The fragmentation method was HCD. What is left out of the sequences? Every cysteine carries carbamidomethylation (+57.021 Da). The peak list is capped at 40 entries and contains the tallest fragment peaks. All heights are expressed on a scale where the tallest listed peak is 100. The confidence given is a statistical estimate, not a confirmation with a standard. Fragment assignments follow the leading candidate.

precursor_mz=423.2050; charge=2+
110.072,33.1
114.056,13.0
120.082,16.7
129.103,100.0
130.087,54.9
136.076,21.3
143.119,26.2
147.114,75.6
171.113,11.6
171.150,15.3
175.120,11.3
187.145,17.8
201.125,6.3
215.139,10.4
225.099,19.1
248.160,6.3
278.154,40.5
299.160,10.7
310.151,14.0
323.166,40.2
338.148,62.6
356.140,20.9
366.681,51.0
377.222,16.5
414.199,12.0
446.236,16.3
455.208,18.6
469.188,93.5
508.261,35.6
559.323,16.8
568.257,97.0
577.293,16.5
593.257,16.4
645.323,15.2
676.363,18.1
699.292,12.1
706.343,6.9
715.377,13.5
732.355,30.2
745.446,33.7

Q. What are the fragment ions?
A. 147.114 (y1 +K) | 278.154 (y2 +M) | 377.222 (y3 +V) | 508.261 (y4 +M) | 645.323 (y5 +H) | 323.166 (y5++) | 732.355 (y6 +S) | 366.681 (y6++) | 114.056 (b1 +[+42.0106]-A) | 338.148 (b3 +SH) | 469.188 (b4 +M) | 568.257 (b5 +V) | 699.292 (b6 +M) | 129.103 (y1-H2O) | 130.087 (y1-NH3) | 310.151 (a3) | 414.199 (prec-H2O++) | 225.099 (int. SH) | 356.140 (int. SHM) | 455.208 (int. SHMV) | 110.072 (H immonium)

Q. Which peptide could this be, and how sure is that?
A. [+42.0106]-ASHMVMK
Conf.: 99%
Lower-ranked matches: none found